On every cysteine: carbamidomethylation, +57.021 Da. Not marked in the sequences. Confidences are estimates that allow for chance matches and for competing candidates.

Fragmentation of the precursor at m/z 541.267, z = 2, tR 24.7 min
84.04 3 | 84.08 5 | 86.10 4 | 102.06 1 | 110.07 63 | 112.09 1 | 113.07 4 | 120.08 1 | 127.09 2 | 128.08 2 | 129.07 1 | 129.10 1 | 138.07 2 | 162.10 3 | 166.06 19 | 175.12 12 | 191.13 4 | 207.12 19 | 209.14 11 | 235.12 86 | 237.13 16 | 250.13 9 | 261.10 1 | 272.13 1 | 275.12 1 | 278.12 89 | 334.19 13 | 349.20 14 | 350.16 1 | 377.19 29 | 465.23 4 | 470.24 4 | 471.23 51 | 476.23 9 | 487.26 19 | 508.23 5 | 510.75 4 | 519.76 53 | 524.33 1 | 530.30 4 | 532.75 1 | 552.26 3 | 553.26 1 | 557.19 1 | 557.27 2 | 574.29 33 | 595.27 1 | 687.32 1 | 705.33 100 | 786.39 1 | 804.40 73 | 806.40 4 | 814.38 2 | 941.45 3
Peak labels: y6 = 705.33, b2 = 278.12, y7 = 804.40, H immonium = 110.07, y8++ = 471.23, y5 = 574.29, b3 = 377.19, y4 = 487.26, int. HV = 237.13, a3 = 349.20, y1 = 175.12, int. HV-CO = 209.14, a2 = 250.13, b4 = 508.23, y4-NH3 = 470.24, a1 = 113.07, y5-NH3 = 557.27, p-NH3++ = 532.75, R-NH3 immonium = 112.09, y6-H2O = 687.32, b5 = 595.27, y7-H2O = 786.39, y2-NH3 = 272.13
Suggested sequence: [+43.0058]-PHVMSPTNR, 0.99
Molecular formula: C44H72N16O14S | Theoretical neutral mass: 1080.5135 Da | Intensity explained: 68% | Bonds covered: 6 of 8 | Organism: Homo sapiens | Measured neutral mass: 1080.519 Da | Order taken from the database: P6-N8

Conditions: Sample organism: Homo sapiens. The proteins underwent trypsin digestion. Fragmented by HCD.